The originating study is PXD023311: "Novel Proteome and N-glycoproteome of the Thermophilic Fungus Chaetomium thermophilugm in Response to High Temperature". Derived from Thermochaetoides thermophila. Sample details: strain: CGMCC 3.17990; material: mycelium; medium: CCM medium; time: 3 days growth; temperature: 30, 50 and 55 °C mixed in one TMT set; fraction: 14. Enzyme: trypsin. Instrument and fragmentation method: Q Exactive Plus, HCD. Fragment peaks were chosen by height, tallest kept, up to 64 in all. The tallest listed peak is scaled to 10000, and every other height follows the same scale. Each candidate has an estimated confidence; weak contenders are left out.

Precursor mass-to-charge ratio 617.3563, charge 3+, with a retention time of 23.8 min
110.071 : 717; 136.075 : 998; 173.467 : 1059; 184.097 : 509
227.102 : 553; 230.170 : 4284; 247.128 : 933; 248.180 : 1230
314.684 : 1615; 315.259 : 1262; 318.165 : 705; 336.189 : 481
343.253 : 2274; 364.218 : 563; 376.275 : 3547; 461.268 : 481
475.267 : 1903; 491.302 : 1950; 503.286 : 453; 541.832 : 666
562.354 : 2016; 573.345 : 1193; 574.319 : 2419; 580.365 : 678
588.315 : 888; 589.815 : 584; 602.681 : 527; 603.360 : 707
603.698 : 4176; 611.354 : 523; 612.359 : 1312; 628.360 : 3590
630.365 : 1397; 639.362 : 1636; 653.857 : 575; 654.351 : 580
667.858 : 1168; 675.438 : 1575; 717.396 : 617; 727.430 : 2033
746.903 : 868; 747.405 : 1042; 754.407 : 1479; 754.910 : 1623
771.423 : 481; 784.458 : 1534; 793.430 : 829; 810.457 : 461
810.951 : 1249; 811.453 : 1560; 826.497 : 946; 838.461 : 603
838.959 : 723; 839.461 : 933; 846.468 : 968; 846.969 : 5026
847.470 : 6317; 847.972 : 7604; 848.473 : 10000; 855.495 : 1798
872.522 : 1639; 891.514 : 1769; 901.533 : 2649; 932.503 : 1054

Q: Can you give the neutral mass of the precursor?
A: By the relation M = (m/z − 1.00728) × 3, M is 1849.047 Da.

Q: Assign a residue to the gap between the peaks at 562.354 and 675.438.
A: A difference of 113.084 is observed; it matches leucine or isoleucine (L/I), residue mass 113.084.

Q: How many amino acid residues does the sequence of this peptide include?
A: The peptide is 11 residues long.

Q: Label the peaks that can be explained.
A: [(376.28, "y1+"), (562.35, "y2+"), (675.44, "y3+"), (901.53, "y5+"), (639.36, "y8++"), (754.41, "y10++"), (343.25, "b1+"), (573.35, "b3+"), (630.37, "b4+"), (793.43, "b5+"), (475.27, "b6++"), (588.32, "b8++"), (612.36, "b4-H2O+"), (932.50, "b6-NH3+"), (315.26, "a1+"), (611.35, "precursor-H2O+++"), (136.08, "immonium Y"), (230.17, "whole tag"), (754.91, "y10++ iso1")]

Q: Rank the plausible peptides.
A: (+229.16)-LTEGYRPELWK(+229.16)
Posterior probability: 0.99

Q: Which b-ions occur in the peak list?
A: b1, b3, b4, b5, b6 and b8.

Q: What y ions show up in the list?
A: y1, y2, y3, y5, y8 and y10.